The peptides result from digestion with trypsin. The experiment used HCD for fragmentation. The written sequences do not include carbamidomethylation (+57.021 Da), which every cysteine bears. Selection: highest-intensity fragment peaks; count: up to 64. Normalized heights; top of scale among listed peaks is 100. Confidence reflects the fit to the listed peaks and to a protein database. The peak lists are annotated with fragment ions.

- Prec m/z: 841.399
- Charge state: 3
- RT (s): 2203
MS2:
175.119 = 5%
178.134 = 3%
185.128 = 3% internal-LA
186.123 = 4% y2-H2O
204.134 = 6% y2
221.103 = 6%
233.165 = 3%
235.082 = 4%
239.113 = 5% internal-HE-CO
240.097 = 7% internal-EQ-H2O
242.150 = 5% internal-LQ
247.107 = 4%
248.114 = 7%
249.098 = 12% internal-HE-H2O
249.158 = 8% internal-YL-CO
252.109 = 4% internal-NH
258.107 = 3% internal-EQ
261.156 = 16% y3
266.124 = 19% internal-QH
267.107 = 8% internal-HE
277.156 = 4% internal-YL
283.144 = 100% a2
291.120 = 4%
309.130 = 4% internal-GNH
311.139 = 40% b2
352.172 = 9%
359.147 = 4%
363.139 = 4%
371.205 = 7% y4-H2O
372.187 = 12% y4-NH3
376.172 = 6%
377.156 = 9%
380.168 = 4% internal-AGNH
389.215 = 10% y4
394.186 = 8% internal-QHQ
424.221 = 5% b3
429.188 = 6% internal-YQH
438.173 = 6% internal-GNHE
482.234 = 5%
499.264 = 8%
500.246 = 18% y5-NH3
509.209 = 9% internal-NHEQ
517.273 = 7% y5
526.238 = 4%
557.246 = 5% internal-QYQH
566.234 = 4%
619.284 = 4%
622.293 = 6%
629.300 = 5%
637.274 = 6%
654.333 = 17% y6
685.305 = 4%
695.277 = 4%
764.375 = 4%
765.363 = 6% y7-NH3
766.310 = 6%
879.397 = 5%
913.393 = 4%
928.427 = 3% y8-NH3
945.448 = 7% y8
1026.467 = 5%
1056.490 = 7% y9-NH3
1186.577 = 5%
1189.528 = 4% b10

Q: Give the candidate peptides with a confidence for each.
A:
1. FYLAGNHEQEFLQYQHQQGGK (near certain, 99%)